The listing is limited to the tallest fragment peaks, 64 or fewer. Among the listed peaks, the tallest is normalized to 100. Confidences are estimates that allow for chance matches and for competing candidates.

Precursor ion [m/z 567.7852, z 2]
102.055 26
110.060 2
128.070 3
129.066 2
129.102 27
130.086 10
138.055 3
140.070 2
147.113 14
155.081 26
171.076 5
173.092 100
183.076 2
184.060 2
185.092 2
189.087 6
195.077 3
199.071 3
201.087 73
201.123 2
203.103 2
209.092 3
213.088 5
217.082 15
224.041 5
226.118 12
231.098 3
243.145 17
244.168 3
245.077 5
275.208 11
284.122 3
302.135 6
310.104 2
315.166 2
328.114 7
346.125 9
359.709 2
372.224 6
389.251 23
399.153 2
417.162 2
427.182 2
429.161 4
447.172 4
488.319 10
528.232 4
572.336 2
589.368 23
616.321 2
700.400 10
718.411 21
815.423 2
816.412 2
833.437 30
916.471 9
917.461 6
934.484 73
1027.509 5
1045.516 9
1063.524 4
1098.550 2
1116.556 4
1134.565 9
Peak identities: 147.113 -> y1; 275.208 -> y2; 389.251 -> y3; 488.319 -> y4; 589.368 -> y5; 718.411 -> y6; 359.709 -> y6++; 833.437 -> y7; 934.484 -> y8; 1063.524 -> y9; 201.087 -> b2; 302.135 -> b3; 417.162 -> b4; 129.102 -> y1-H2O; 130.086 -> y1-NH3; 372.224 -> y3-NH3; 572.336 -> y5-NH3; 700.400 -> y6-H2O; 815.423 -> y7-H2O; 816.412 -> y7-NH3; 916.471 -> y8-H2O; 917.461 -> y8-NH3; 1045.516 -> y9-H2O; 183.076 -> b2-H2O; 284.122 -> b3-H2O; 399.153 -> b4-H2O; 173.092 -> a2; 1134.565 -> p; 189.087 -> internal TD-CO; 199.071 -> internal TD-H2O; 201.123 -> internal TV; 203.103 -> internal ET-CO; 213.088 -> internal ET-H2O; 217.082 -> internal TD; 231.098 -> internal ET; 243.145 -> internal NK; 245.077 -> internal DE; 315.166 -> internal TVN; 328.114 -> internal ETD-H2O; 346.125 -> internal ETD; 447.172 -> internal TDET; 102.055 -> imm. E
Putative peptide: AETDETVNKK (99%)
Modifications: none
Chemical formula: C46H79N13O20
Precursor error: -0.5 ppm
Share of listed intensity explained: 86%
Bond coverage: 9 of 9
Organism: Bacillus subtilis

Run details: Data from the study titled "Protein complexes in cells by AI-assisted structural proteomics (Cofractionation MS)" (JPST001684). The sample under study is from Bacillus subtilis subsp. subtilis str. 168. The sample: strain: 168. Protein cleavage by trypsin. These spectra were measured on Q Exactive.